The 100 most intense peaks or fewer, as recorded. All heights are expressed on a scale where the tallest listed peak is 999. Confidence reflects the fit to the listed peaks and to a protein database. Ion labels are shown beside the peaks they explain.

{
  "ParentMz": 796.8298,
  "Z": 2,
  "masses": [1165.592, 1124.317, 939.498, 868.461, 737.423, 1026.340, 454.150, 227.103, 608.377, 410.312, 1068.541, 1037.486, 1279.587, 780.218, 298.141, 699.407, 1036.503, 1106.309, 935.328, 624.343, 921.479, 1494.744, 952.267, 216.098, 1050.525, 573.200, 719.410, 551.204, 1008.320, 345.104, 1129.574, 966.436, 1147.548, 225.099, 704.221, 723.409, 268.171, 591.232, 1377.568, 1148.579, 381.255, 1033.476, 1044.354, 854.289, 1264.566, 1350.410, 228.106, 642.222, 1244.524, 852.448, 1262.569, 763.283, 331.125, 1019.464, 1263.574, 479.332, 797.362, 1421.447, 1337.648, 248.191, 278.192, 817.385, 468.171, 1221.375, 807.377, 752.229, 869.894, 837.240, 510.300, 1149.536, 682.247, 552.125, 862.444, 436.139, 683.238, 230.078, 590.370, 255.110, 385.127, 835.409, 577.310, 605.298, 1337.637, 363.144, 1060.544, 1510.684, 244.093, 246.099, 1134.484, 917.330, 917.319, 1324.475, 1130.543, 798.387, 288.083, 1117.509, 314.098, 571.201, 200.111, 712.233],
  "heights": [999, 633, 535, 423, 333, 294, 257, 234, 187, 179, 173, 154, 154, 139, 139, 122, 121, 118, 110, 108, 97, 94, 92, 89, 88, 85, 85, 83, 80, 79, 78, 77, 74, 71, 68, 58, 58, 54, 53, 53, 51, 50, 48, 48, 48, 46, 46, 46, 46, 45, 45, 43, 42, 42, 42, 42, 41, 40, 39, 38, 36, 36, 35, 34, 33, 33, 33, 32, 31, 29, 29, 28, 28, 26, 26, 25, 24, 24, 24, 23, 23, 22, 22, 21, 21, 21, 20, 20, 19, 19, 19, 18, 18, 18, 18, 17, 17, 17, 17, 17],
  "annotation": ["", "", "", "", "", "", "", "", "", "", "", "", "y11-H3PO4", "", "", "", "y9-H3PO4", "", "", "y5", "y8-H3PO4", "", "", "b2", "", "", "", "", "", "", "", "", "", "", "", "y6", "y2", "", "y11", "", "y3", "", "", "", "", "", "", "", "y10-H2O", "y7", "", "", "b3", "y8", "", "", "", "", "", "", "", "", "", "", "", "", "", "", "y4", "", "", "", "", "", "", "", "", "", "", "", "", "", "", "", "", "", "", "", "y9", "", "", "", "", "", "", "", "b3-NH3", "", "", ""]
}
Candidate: SQDQDS(ph)EVNELSR(+6)
Estimated confidence: fairly confident
Elemental formula: C52[13C]6H96N19O31P
Calculated mass: 1591.6459 Da
Backbone bonds with an ion: 10 of 12
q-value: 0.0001
Protein match: Zinc finger CCCH domain-containing protein 18 (ZC3H18, Q86VM9)
Location: 78-90
Precursor neutral mass: 1591.645 Da

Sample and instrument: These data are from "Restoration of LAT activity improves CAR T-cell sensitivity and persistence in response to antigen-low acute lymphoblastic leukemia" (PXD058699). The material is from Homo sapiens. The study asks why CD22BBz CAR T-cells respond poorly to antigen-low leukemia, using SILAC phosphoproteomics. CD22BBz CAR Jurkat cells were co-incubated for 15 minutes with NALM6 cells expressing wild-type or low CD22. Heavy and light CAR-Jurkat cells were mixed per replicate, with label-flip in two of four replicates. Proteolytic enzyme: trypsin. MS used: Q Exactive HF-X. Charge deconvolution was applied to those fragments whose charge was readable.